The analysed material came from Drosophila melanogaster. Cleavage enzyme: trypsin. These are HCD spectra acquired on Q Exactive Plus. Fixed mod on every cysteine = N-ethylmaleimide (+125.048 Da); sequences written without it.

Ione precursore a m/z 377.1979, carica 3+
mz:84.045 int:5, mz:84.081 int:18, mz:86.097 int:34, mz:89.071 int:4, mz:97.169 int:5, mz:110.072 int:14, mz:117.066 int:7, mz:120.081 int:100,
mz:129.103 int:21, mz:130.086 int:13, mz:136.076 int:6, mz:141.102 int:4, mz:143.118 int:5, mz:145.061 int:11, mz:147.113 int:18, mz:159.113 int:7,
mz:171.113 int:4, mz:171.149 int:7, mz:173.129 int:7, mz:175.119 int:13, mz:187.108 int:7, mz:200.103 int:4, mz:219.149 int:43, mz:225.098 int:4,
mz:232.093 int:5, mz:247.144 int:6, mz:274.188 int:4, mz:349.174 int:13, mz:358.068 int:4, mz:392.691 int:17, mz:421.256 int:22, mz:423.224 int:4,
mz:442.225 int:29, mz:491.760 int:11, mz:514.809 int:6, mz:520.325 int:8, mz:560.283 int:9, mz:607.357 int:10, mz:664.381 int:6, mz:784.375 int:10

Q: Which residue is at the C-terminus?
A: Lysine, K.

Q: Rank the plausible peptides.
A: FVVSHHFEK
Probability correct: 0.99

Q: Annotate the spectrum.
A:
m/z 147.113: y1
m/z 423.224: y3
m/z 560.283: y4
m/z 349.174: y5^2
m/z 784.375: y6
m/z 392.691: y6^2
m/z 442.225: y7^2
m/z 491.760: y8^2
m/z 247.144: b2
m/z 129.103: y1-H2O
m/z 130.086: y1-NH3
m/z 219.149: a2
m/z 159.113: internal-VS-CO
m/z 187.108: internal-VS
m/z 225.098: internal-SH
m/z 84.045: immonium E-H2O
m/z 84.081: immonium K-NH3
m/z 110.072: immonium H
m/z 120.081: immonium F

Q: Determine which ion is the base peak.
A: m/z 120.081 = immonium F; the immonium ion of phenylalanine.

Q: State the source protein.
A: Dual E2 ubiquitin-conjugating enzyme/E3 ubiquitin-protein ligase BIRC6 (Bruce, A0A0B4KG50), residues 4612 to 4620 (shared; other genes: 1).

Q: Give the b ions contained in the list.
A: b2.